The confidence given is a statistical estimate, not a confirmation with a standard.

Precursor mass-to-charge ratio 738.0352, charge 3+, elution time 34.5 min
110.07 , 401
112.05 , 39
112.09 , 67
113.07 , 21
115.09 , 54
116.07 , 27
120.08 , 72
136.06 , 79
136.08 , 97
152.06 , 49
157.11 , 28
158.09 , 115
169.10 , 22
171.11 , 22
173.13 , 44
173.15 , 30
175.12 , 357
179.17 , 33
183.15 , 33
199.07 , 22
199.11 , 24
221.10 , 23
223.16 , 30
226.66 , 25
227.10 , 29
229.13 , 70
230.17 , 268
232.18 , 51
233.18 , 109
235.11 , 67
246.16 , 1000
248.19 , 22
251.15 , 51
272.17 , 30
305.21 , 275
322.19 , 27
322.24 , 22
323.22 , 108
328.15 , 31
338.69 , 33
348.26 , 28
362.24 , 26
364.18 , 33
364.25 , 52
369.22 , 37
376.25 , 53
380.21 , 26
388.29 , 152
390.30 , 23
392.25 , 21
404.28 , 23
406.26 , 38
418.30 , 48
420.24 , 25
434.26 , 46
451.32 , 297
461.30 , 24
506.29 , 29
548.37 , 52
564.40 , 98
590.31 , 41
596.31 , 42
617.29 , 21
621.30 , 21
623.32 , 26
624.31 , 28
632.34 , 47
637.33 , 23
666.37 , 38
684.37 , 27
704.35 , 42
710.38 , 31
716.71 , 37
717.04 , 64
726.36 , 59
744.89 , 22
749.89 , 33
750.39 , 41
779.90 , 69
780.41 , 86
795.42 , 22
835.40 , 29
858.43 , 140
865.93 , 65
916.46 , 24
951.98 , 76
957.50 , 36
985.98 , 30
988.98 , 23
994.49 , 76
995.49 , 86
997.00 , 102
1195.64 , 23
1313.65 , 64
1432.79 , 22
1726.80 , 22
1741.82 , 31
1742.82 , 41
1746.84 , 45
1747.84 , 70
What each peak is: {"immonium R-NH3": 112.09, "y1-H2O": 157.11, "y1-NH3": 158.09, "y1": 175.12, "y2-NH3": 229.13, "y2": 246.16, "whole tag": 305.21, "internal PET": 328.15, "a1": 364.25, "b1": 392.25, "b3-CH4SO": 590.31, "y6": 632.34, "b4-CH4SO": 704.35, "precursor-CH4SO+++": 716.71, "precursor-CH4SO+++ iso1": 717.04, "b10++": 726.36, "y14++": 779.90, "y14++ iso1": 780.41, "b5-CH4SO": 835.40, "y8": 858.43, "y9": 957.50, "y11-NH3": 1195.64}
Proposed peptides:
- (tmtpro)-SM(ox)DNMTVRVPETVADAR (good)
- (tmtpro)-SMDNM(ox)TVRVPETVADAR (speculative)
Same sequence; the site is what is uncertain.
Error: -5.0 ppm
Backbone bonds with an ion: 8 of 16
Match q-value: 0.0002
Measured neutral mass: 2211.084 Da
Order taken from the database: M2-D3, N4-R8, T12-D15

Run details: Source organism: Homo sapiens. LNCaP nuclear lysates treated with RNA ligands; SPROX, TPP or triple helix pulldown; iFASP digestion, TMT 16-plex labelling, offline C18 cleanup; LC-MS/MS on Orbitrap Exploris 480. Conditions of this sample: strain: LNCaP; material: nuclear lysate. The proteins were cleaved with trypsin. Note that the data were acquired on Orbitrap Exploris 480 with HCD fragmentation.